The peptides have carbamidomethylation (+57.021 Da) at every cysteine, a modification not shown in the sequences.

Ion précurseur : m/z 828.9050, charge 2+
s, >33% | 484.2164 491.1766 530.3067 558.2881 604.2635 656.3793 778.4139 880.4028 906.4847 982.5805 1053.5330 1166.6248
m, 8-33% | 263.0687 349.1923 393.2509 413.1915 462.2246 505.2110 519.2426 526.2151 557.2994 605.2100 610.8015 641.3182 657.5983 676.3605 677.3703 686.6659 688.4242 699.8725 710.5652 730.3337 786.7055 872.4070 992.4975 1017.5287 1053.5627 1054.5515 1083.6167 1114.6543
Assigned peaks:
mz,ion
263.0687,b2
491.1766,b4
530.3067,y5
604.2635,b5
677.3703,y6
778.4139,y7
906.4847,y8
1053.5330,y9
1166.6248,y10
Potential peptides:
* DM(+15.99)LDIFQTFGQAVR, near certain
Theoretical neutral mass: 1655.7977 Da | Error: -1.4 ppm | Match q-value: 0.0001 | Taxon: Bos taurus | Order not fixed by the main ion series: D1-M2, L3-D4, G10-R14

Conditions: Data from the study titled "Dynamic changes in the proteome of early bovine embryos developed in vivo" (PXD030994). The sample was prepared from Bos taurus. Sample conditions: strain: Holstein (donor dams); material: pooled embryos; setting: developed in vivo; time: blastocyst. Proteolysis: trypsin. Acquisition was done on timsTOF Pro.